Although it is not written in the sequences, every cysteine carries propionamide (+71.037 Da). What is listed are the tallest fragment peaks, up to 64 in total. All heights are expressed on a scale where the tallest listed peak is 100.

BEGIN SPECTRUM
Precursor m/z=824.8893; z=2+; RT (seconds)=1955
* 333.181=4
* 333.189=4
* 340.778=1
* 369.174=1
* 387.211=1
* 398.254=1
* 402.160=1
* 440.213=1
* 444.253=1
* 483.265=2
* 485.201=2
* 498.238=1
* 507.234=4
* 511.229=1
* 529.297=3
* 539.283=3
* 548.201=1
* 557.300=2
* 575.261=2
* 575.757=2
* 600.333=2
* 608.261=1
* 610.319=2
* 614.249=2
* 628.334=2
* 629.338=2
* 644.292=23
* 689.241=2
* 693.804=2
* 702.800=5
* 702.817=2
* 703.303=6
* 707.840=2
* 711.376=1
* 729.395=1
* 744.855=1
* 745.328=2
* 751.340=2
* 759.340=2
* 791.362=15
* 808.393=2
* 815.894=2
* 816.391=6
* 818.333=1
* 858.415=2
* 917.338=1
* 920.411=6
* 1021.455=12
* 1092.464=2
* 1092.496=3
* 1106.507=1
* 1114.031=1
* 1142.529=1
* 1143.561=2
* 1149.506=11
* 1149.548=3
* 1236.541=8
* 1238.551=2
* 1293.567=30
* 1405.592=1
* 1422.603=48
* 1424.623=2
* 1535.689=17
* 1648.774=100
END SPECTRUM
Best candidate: ILEGSGATEFHCSAR (confidence 99%)
Protein: Copper homeostasis protein cutC homolog (CUTC, Q9NTM9) | Residues: 212-226 | Taxon: Homo sapiens | Measured neutral mass: 1647.764 Da
Ion assignments: 1648.77: precursor | 1422.60: y13 | 1293.57: y12 | 644.29: y5 | 1535.69: y14 | 791.36: y6 | 1021.46: y8 | 1149.51: y10 | 1236.54: y11 | 816.39: precursor-NH3^2+ | 703.30: y13-NH3^2+ | 920.41: y7 | 702.80: y13-H2O^2+ | 507.23: y4 | 333.19: y3 | 539.28: b6-H2O | 529.30: a6 | 1092.50: y9 | 815.89: precursor-H2O^2+ | 557.30: b6 | 610.32: b7-H2O | 628.33: b7 | 575.76: y10^2+ isotope | 858.42: b9 | 759.34: y14-H2O^2+ | 575.26: y10^2+ | 600.33: a7 | 1405.59: y13-NH3 | 711.38: b8-H2O | 511.23: y8^2+ | 1142.53: b11

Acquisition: The biological material was derived from Homo sapiens. Recorded for this sample: material: cerebral cortex; clinical group: chronic traumatic encephalopathy; extract: sarkosyl-insoluble fraction. Protein cleavage by trypsin. Measured on timsTOF Pro.